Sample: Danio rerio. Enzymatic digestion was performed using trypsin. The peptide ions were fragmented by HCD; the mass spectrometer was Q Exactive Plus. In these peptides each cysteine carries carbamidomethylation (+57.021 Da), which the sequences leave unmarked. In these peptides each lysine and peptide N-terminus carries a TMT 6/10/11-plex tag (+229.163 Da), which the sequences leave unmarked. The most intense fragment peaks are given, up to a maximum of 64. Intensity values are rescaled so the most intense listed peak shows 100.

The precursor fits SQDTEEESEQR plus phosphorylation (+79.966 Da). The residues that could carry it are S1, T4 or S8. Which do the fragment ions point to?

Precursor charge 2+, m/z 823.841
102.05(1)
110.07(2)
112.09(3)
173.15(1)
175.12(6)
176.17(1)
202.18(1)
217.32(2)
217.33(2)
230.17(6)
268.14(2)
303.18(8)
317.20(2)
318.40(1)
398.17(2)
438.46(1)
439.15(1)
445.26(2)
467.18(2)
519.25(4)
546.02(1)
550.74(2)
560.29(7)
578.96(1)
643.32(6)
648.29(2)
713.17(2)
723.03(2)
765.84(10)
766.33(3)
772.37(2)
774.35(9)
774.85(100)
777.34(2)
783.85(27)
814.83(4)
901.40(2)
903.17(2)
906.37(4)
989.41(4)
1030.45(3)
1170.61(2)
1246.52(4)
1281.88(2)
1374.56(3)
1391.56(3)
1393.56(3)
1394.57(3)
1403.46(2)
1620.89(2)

Modified at T4: SQDT(+79.97)EEESEQR. The evidence from b1 at 317.20, b2 at 445.26 and b3 at 560.29 fits T4 and not S1. A fit to y4 at 519.25, y5 at 648.29 and y7 at 906.37 is obtained with T4 and not with S8.

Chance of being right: 99%
Ion assignments: 102.05 = Imm-E | 112.09 = Imm-R-17 | 175.12 = y1 | 230.17 = whole tag | 303.18 = y2 | 317.20 = b1 | 445.26 = b2 | 519.25 = y4 | 560.29 = b3 | 643.32 = b4-98 | 648.29 = y5 | 772.37 = b5-98 | 774.85 = prec-98(2+) | 777.34 = y6 | 814.83 = prec-18(2+) | 901.40 = b6-98 | 906.37 = y7 | 989.41 = y8-98 | 1030.45 = b7-98 | 1246.52 = b9-98